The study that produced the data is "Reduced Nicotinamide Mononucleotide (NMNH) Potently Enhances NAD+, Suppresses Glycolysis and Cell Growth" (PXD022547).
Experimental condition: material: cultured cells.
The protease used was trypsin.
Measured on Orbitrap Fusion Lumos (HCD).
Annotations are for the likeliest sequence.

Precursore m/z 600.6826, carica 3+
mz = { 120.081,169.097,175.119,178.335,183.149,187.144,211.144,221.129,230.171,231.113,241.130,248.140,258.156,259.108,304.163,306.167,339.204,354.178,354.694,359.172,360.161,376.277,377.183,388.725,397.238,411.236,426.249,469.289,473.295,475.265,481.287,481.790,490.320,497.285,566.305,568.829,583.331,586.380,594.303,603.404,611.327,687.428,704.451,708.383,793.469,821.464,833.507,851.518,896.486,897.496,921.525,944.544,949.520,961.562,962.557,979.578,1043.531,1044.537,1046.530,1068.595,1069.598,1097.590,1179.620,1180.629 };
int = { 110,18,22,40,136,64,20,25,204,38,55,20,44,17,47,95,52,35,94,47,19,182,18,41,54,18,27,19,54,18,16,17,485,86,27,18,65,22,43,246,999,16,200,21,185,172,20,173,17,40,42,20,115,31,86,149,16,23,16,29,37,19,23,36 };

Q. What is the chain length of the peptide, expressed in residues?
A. It has 14 residues.

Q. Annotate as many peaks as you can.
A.
y1 +K[TMT6plex]: 376.277
y2 +N: 490.320
y3 +L: 603.404
y4 +T: 704.451
y5 +F: 851.518
y6 +Q: 979.578
b2 +TR: 258.156
b4 +PA: 426.249
b5 +A: 497.285
b6 +N: 611.327
b6++: 306.167
b7 +P: 708.383
b7++: 354.694
b8 +I: 821.464
b8++: 411.236
b9 +Q: 949.520
b9++: 475.265
y2-NH3: 473.295
y3-NH3: 586.380
y4-NH3: 687.428
y5-H2O: 833.507
y6-H2O: 961.562
y6-NH3: 962.557
y6-H2O++: 481.287
b2-NH3: 241.130
b6-NH3: 594.303
b11-H2O: 1179.620
a5: 469.289
a6: 583.331
a8: 793.469
a9: 921.525
internal PA: 169.097
internal PI-CO: 183.149
internal PI: 211.144
internal PIQ: 339.204
internal PAAN: 354.178
internal QFT-H2O: 359.172
internal QFT: 377.183
immonium F: 120.081
whole tag: 230.171
y6-H2O++ isotope: 481.790

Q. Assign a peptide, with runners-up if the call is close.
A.
1. TRPAANPIQFTLNK[TMT6plex]: 99%

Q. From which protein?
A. Ribonucleoside-diphosphate reductase large subunit (RRM1, P23921), residues 741 to 754.

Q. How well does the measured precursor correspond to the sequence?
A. The computed m/z is 600.6825; the error is therefore +0.2 ppm.

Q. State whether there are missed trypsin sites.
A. Count: 0.

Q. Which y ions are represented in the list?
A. y1, y2, y3, y4, y5 and y6.